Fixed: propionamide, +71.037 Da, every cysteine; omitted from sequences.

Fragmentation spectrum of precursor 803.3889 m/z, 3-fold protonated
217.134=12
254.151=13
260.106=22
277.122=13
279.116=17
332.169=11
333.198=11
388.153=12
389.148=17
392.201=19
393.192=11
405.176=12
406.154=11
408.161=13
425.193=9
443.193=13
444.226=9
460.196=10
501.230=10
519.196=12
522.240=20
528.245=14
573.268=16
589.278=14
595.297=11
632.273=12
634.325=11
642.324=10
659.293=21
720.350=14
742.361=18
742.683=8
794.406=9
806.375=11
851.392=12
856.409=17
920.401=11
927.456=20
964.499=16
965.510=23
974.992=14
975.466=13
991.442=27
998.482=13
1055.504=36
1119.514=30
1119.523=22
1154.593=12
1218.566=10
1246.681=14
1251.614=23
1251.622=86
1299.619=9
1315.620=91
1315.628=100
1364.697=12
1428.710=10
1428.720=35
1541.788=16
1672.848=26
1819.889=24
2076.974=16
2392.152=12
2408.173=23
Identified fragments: 393.192 y3, 522.240 y4, 659.293 y5, 806.375 y6, 920.401 y7, 991.442 y8, 1119.514 y10, 1218.566 y11, 1315.620 y12, 1428.710 y13, 1541.788 y14, 444.226 b4, 573.268 b5, 720.350 b6, 595.297 y5-CH4SO, 742.361 y6-CH4SO, 856.409 y7-CH4SO, 998.482 y9-CH4SO, 1055.504 y10-CH4SO, 1251.622 y12-CH4SO, 254.151 PVG internal, 389.148 MQE internal, 405.176 QEF internal
Top candidate: LAMQEFM(ox)ILPVGAANFHEAM(ox)R - 65%; alternatively LAM(ox)QEFMILPVGAANFHEAM(ox)R - 30%
Neutral mass: 2407.145 Da

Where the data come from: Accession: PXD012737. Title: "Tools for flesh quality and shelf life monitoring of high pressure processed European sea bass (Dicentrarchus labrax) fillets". The sample was sourced from Dicentrarchus labrax. Experimental condition: run type: pooled QC. Digestion of the proteins employed trypsin. Instrument for these spectra: TripleTOF 5600.